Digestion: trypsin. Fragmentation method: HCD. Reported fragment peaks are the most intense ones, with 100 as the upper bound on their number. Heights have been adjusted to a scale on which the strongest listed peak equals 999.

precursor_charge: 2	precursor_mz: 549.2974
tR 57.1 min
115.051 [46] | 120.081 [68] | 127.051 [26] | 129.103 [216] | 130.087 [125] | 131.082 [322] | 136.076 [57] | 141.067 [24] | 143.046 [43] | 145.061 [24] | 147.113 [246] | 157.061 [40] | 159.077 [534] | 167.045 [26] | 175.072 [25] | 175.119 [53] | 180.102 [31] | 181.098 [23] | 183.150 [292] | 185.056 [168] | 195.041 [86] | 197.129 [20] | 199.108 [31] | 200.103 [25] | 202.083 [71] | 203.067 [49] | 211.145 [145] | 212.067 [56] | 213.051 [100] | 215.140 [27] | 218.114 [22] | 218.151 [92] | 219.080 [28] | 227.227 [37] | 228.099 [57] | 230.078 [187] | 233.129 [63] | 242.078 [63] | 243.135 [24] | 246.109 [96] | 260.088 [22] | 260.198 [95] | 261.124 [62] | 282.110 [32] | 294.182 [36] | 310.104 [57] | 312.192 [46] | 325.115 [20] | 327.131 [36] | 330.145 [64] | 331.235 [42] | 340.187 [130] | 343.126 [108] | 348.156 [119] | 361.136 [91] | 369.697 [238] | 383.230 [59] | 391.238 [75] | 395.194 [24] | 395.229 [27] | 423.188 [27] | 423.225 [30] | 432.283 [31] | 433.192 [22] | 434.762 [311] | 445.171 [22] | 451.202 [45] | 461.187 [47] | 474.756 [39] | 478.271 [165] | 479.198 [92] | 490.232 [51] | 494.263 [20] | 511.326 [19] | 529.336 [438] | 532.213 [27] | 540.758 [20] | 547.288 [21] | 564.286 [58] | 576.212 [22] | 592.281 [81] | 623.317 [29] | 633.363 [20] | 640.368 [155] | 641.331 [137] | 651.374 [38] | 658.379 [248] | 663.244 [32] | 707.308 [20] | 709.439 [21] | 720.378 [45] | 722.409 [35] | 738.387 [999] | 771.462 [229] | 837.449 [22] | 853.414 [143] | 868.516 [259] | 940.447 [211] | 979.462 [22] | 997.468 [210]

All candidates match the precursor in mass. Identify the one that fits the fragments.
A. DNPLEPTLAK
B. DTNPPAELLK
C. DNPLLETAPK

Selected: A, DNPLEPTLAK.

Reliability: confident, 99%
Ions assigned: 129.103 is y1-H2O; 130.087 is y1-NH3; 147.113 is y1; 202.083 is a2; 212.067 is b2-H2O; 213.051 is b2-NH3; 218.151 is y2; 230.078 is b2; 294.182 is internal PTL-H2O; 310.104 is b3-NH3; 312.192 is internal PTL; 327.131 is b3; 331.235 is y3; 340.187 is internal PLE; 383.230 is internal PTLA; 423.188 is b4-NH3; 432.283 is y4; 434.762 is y8^2+; 511.326 is y5-H2O; 529.336 is y5; 640.368 is y6-H2O; 651.374 is internal PLEPTL; 658.379 is y6; 771.462 is y7; 868.516 is y8